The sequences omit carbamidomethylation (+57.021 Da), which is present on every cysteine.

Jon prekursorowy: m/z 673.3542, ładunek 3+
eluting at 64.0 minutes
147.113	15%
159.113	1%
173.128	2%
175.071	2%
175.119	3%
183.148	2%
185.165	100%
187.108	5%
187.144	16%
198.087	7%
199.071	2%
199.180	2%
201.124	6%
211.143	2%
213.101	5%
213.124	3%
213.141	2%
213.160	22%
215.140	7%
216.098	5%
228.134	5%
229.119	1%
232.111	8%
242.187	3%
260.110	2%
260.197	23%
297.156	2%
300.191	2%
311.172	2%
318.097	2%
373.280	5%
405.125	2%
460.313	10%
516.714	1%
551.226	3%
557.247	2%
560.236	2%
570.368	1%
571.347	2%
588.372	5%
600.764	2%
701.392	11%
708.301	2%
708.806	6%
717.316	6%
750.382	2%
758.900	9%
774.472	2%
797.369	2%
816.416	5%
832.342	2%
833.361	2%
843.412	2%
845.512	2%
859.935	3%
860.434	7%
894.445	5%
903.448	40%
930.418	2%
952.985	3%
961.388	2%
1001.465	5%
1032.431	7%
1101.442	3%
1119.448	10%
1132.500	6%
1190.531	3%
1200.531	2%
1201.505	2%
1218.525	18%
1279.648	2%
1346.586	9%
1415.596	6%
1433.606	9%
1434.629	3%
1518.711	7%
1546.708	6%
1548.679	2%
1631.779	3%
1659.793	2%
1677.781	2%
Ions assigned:
147.11 y1 +K
260.20 y2 +L
373.28 y3 +L
187.14 y3(2+)
460.31 y4 +S
588.37 y5 +Q
774.47 y7 +SV
845.51 y8 +A
701.39 y13(2+)
758.90 y14(2+) +D
816.42 y15(2+) +D
859.94 y16(2+) +S
903.45 y17(2+) +S
952.99 y18(2+) +V
213.16 b2 +LV
300.19 b3 +S
242.19 y2-H2O
571.35 y5-NH3
750.38 y14-NH3(2+)
894.45 y17-H2O(2+)
185.17 a2
159.11 int VS-CO
173.13 int SL-CO
175.07 int SS
187.11 int VS
198.09 int QS-H2O
201.12 int SL
216.10 int QS
228.13 int VQ
405.13 int SSDD
Best candidate: LVSSDDVGRDEASVQSLLK
Probability: 99%
Chemical formula: C84H144N24O33
Calculated mass: 2017.0328 Da
Precursor mass error: +4.0 ppm
Intensity explained: 62%
Backbone bonds with an ion: 13 of 18
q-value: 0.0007
Source protein: Uncharacterized protein (DPMN_099619, A0A9D4LGQ5)
Residues: 7-25
Taxon: Dreissena polymorpha
Neutral mass: 2017.041 Da

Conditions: Species of origin: Dreissena polymorpha. The protease used was trypsin. Tandem mass spectra were obtained on Q Exactive HF.